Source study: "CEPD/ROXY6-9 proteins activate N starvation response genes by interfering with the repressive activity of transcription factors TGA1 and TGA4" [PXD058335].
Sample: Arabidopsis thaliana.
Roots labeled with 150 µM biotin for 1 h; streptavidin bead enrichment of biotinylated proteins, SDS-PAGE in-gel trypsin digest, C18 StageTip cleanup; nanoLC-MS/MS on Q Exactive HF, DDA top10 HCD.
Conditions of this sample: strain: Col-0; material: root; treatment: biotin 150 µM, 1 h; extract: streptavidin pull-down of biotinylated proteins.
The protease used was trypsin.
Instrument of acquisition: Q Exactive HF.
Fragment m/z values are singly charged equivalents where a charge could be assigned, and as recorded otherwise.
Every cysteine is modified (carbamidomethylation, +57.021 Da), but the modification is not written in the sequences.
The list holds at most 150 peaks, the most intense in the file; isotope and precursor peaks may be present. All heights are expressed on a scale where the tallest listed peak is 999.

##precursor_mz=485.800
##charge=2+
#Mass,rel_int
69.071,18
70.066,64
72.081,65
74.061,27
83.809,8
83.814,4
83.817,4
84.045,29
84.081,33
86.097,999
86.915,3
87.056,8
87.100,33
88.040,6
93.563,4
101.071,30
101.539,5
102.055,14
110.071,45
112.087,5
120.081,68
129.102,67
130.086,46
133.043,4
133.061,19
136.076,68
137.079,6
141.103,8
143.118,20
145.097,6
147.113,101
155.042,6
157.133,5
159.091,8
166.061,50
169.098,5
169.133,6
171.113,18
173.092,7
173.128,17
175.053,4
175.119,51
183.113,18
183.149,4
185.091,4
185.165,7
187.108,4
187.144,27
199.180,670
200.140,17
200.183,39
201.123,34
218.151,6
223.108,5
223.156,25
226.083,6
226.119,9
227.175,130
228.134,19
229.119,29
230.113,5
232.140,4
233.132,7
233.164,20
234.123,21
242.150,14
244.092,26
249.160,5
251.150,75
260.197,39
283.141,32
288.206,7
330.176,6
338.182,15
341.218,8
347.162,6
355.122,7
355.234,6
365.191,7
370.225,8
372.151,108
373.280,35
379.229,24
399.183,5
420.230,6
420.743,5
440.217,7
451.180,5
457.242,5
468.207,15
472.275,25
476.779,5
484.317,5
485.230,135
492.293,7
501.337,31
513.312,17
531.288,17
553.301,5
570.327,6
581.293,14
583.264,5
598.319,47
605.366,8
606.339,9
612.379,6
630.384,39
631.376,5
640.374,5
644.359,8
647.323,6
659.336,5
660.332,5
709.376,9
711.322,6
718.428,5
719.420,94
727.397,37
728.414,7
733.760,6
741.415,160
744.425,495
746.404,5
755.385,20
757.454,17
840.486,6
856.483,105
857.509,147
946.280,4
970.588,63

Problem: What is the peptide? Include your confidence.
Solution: IINEQLIK
Confidence: very high

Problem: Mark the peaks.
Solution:
ion	m/z
immonium E-H2O	84.045
immonium K-NH3	84.081
immonium L/I	86.097
immonium N	87.056
immonium L/I isotope	87.100
immonium Q	101.071
immonium E	102.055
y1-H2O	129.102
y1-NH3	130.086
y1	147.113
a2	199.180
internal IN-CO	200.140
a2 isotope	200.183
internal NE-H2O	226.083
b2	227.175
internal IN	228.134
internal QL	242.150
internal NE	244.092
y2	260.197
b3	341.218
internal QLI	355.234
internal NEQ	372.151
y3	373.280
y7-NH3++	420.743
y4	501.337
a5	570.327
b5-NH3	581.293
b5	598.319
y5	630.384
y6-NH3	727.397
y6	744.425
y7-NH3	840.486
y7	857.509
precursor	970.588

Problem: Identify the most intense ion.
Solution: Peak m/z 86.097 -> immonium L/I: the immonium ion of leucine or isoleucine.